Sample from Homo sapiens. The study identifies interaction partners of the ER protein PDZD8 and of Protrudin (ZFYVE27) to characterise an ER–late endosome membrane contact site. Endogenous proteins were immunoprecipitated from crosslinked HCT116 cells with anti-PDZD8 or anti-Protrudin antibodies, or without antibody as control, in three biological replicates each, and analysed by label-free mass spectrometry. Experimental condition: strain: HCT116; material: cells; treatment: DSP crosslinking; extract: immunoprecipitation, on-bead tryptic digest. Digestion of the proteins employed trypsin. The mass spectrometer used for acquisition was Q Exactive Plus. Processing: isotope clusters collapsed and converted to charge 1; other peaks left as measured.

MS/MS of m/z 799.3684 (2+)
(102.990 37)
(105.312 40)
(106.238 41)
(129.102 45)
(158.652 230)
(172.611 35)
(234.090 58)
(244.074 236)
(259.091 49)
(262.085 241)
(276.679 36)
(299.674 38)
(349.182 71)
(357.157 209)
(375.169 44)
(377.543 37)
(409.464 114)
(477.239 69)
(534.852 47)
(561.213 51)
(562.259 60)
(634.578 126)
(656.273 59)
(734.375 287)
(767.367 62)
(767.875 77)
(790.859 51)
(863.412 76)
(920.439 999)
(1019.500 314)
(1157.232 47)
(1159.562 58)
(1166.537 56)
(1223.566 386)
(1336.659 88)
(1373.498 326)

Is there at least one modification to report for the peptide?
Yes. Present: carbamidomethylation on C1 and oxidation on M5.

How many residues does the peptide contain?
The peptide is 15 residues long.

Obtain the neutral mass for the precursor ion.
1596.722 Da, obtained as 2 × (m/z − 1.00728).

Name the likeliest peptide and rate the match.
1. C[Carbamidomethyl]TIGM[Oxidation]VGEGSIQSSR 99%

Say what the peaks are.
349.182 y3 +SSR, 477.239 y4 +Q, 734.375 y7 +GSI, 863.412 y8 +E, 920.439 y9 +G, 1019.500 y10 +V, 1166.537 y11 +M[Oxidation], 1223.566 y12 +G, 1336.659 y13 +I, 262.085 b2 +C[Carbamidomethyl]T, 375.169 b3 +I, 1159.562 y12-CH4SO, 244.074 b2-H2O, 357.157 b3-H2O, 561.213 b5-H2O, 234.090 a2, 767.367 parent-CH4SO²⁺, 790.859 parent-NH3²⁺, 767.875 parent-CH4SO²⁺ 13C

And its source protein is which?
Syntabulin (SYBU, Q9NX95), residues 116 to 130.

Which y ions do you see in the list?
y3, y4, y7, y8, y9, y10, y11, y12 and y13.

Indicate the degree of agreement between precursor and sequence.
The theoretical value, m/z 799.3691, yields a relative error of -0.8 ppm.